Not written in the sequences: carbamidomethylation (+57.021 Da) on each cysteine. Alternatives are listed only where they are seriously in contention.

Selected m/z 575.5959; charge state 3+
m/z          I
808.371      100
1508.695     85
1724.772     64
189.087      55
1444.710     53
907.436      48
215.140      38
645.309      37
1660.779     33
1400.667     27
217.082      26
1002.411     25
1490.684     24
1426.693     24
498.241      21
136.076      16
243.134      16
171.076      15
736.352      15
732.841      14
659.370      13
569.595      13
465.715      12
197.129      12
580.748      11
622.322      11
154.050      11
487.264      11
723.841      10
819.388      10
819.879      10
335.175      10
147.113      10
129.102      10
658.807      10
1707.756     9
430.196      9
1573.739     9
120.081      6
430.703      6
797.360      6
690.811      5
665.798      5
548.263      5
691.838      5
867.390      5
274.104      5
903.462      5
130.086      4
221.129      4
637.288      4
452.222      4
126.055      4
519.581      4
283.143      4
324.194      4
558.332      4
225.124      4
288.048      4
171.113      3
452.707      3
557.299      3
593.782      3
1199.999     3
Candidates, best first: {"SEGTFTIIDTGIGM[Oxidation]TK + a calcium ion in place of two protons (+37.947 Da) (site open)": 0.90}
Organism: Trichoplusia ni
Peak identities:
147.113  y1
452.222  y4
622.322  y6
1508.695  y14
217.082  b2
274.104  b3
736.352  b7
1002.411  b9
129.102  y1-H2O
130.086  y1-NH3
659.370  y7-CH4SO
1444.710  y14-CH4SO
1490.684  y14-H2O
1573.739  y15-CH4SO
189.087  a2
569.595  precursor-H2O+++
1724.772  precursor
120.081  imm. F

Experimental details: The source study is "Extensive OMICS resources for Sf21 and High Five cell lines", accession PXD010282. Species listed for the study: Spodoptera frugiperda and Trichoplusia ni. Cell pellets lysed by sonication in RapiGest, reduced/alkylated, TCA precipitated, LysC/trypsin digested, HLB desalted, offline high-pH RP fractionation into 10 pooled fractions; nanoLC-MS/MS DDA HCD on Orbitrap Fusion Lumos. Experimental condition: strain: High Five; material: cells; extract: tryptic peptides, high pH reversed-phase prefractionated; method: MaxQuant Andromeda peak list, HCD FTMS. The peptides come from proteins digested with trypsin. Fragments with a clear isotope pattern were recalculated as singly charged ions.